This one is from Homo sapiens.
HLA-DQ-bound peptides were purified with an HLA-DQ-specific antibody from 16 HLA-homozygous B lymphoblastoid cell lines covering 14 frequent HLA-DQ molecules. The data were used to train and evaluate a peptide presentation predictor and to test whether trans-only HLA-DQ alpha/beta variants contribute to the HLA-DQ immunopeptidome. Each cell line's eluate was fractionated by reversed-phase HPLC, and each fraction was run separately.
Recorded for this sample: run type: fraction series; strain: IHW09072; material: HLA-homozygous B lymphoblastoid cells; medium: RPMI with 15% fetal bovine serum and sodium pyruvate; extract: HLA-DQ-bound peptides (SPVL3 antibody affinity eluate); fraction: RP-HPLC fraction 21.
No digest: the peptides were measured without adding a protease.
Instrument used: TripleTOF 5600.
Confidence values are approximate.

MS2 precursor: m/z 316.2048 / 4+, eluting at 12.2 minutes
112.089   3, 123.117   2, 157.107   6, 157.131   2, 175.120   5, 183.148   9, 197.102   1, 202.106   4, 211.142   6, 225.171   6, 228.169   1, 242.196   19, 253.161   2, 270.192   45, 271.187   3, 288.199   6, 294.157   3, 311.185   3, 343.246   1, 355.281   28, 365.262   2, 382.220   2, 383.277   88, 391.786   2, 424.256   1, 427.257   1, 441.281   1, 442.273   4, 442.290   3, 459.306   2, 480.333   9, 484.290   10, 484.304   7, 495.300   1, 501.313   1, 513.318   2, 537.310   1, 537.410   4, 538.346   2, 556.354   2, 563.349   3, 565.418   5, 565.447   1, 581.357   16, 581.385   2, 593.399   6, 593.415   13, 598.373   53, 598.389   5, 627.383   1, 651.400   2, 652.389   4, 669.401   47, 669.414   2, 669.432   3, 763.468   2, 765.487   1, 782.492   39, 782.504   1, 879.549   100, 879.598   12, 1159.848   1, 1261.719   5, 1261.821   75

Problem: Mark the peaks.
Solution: 879.549 y8, 383.277 b3, 1261.821 precursor, 598.373 y5, 270.192 b2, 355.281 a3, 242.196 a2, 581.357 y5-NH3, 593.415 b5, 480.333 b4, 183.148 internal LP-CO, 484.304 y4-NH3, 157.107 y1-H2O, 211.142 internal LP, 288.199 y2, 565.418 a5, 175.120 y1, 652.389 y6-NH3, 311.185 internal PGR, 253.161 b2-NH3, 669.414 y6, 382.220 internal APGR, 365.262 b3-H2O, 765.487 y7-NH3, 782.504 y7

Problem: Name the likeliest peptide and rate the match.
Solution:
1) RLLPLAPGRLR, 0.90

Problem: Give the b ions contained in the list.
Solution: b2, b3, b4 and b5.

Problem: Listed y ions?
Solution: y1, y2, y5, y6, y7 and y8.

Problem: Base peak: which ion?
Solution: The m/z 879.549 peak is y8, meaning the last 8 residues (PLAPGRLR), charge 1+.